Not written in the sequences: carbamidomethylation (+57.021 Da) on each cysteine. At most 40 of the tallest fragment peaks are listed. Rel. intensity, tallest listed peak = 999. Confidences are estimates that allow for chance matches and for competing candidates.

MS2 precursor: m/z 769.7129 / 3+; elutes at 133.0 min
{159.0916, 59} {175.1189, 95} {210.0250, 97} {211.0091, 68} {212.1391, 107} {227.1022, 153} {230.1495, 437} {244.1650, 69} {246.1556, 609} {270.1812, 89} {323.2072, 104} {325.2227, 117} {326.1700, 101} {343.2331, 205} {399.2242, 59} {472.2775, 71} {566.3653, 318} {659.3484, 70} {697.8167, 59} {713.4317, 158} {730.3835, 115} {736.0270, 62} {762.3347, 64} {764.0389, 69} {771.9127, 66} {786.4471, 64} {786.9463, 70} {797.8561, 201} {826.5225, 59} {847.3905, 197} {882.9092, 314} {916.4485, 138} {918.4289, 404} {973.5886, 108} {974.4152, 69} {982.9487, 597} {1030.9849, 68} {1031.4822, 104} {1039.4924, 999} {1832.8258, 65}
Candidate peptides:
* TKLEAAVAEAEQQGEAALNDAR with a sodium ion in place of a proton (+21.982 Da); the site is not settled: fairly high
Marked peaks:
  175.1189 y1
  246.1556 y2
  659.3484 y6
  730.3835 y7
  916.4485 y9
  697.8167 y13++
  762.3347 y14++
  797.8561 y15++
  847.3905 y16++
  882.9092 y17++
  918.4289 y18++
  982.9487 y19++
  1039.4924 y20++
  736.0270 y21+++
  230.1495 b2
  343.2331 b3
  472.2775 b4
  1031.4822 b20++
  1030.9849 y20-NH3++
  212.1391 b2-H2O
  325.2227 b3-H2O
  764.0389 precursor-NH3+++

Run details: Species in the dataset: Homo sapiens and Mus musculus. The peptides come from proteins digested with trypsin. Instrument | Q Exactive.